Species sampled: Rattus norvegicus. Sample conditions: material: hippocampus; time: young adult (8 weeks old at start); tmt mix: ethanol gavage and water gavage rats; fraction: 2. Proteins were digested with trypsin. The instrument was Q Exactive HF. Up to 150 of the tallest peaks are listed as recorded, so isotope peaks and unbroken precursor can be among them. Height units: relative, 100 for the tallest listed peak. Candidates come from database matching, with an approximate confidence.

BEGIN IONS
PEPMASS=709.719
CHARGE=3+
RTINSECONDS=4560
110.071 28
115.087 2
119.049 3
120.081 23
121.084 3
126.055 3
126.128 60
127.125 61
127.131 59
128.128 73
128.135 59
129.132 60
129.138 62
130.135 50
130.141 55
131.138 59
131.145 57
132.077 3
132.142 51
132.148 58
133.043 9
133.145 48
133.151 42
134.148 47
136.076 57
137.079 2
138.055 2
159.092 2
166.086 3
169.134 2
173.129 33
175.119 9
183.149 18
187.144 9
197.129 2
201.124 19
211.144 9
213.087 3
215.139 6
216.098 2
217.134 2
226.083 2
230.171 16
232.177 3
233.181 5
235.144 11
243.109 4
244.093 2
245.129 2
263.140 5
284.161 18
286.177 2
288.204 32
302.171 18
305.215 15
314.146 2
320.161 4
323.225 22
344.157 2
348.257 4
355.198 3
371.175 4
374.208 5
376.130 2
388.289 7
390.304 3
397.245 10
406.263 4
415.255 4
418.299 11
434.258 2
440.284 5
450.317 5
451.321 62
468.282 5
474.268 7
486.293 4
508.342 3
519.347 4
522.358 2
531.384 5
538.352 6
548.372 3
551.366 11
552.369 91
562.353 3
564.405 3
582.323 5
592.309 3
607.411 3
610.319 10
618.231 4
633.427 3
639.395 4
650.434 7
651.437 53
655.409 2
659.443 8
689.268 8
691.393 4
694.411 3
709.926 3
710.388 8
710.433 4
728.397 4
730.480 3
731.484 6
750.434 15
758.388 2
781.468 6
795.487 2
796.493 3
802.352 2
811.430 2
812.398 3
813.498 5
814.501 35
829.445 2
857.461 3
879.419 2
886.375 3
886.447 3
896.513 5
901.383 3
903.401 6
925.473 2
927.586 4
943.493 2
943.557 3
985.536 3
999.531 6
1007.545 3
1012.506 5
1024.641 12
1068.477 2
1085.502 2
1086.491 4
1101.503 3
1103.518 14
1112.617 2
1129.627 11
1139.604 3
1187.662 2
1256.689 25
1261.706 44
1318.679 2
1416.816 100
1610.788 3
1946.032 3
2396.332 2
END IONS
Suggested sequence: SITIANQTNC[Carbamidomethyl]PLYVTK[TMTpro] - 99%
PTMs: carbamidomethylation on C10 and a TMTpro tag on K16 | Elemental formula: C87[13C]7H156N22[15N]2O29S | Monoisotopic mass: 2126.1366 Da | From protein: Dihydropyrimidinase-related protein 2 (Dpysl2, P47942) | Protein positions: 239-254 | Residues whose order the peaks leave open: S1-I2, N6-Q7
What each peak is:
126.128 → tag reporter
127.125 → tag reporter
127.131 → tag reporter
128.128 → tag reporter
128.135 → tag reporter
129.132 → tag reporter
129.138 → tag reporter
130.135 → tag reporter
130.141 → tag reporter
131.138 → tag reporter
131.145 → tag reporter
132.142 → tag reporter
132.148 → tag reporter
133.043 → C(cam) immonium
133.145 → tag reporter
133.151 → tag reporter
134.148 → tag reporter
136.076 → Y immonium
137.079 → Y immonium M+1
173.129 → a2
183.149 → int PL-CO
187.144 → int IT-CO
197.129 → int IT-H2O
201.124 → b2
211.144 → int PL
215.139 → int IT
216.098 → int TN
235.144 → int YV-CO
243.109 → int NQ
263.140 → int YV
284.161 → b3-H2O
286.177 → int TIA
302.171 → b3
305.215 → intact tag
314.146 → int ANQ
344.157 → int NQT
371.175 → int C[Carbamidomethyl]PL
374.208 → int PLY
376.130 → int TNC[Carbamidomethyl]
397.245 → b4-H2O
415.255 → b4
451.321 → y1
468.282 → b5-H2O
486.293 → b5
552.369 → y2
582.323 → b6-H2O
633.427 → y3-H2O
651.437 → y3
728.397 → b7
796.493 → y4-H2O
811.430 → b8-H2O
814.501 → y4
829.445 → b8
925.473 → b9-H2O
927.586 → y5
943.493 → b9
1024.641 → y6
1085.502 → b10-H2O
1086.491 → b10-NH3
1103.518 → b10